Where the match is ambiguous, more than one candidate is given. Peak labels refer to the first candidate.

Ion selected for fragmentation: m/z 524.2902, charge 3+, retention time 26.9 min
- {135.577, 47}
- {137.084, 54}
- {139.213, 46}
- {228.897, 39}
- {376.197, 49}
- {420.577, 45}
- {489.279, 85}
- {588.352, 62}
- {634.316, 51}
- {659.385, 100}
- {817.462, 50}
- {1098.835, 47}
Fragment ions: 376.197 is y3 | 489.279 is y4 | 588.352 is y5 | 659.385 is y6 | 817.462 is y8
Proposed sequence: IQDNALVSAAVLSNR
Match probability: 90%
PTMs: none | Elemental formula: C66H115N21O23 | Theoretical neutral mass: 1569.8475 Da | Error: +0.8 ppm | Matched intensity: 51% | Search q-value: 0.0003 | Source protein: Chaperone protein ClpB (clpB, A0A4P9C3N4) | Location: 370-384 | Measured neutral mass: 1569.849 Da | Residues whose order the peaks leave open: I1-V7, S8-A9, S13-R15

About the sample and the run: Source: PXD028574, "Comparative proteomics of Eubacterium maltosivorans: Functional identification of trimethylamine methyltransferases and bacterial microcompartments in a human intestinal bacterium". The sample comes from Eubacterium maltosivorans. Cell pellets were sonicated, reduced (DTT), denatured (urea), alkylated (acrylamide), cleaned up by PAC on speedbeads, trypsin-digested overnight; peptides analysed by nanoLC-MS/MS on an Orbitrap Exploris 480. The sample: material: cells; medium: basal medium with 2.5 g/L peptone and 2.5 g/L yeast extract; treatment: carnitine; dose: 20 mM; time: late exponential phase. Proteins were cut into peptides with trypsin. The spectra come from Orbitrap Exploris 480, and fragmentation was by HCD.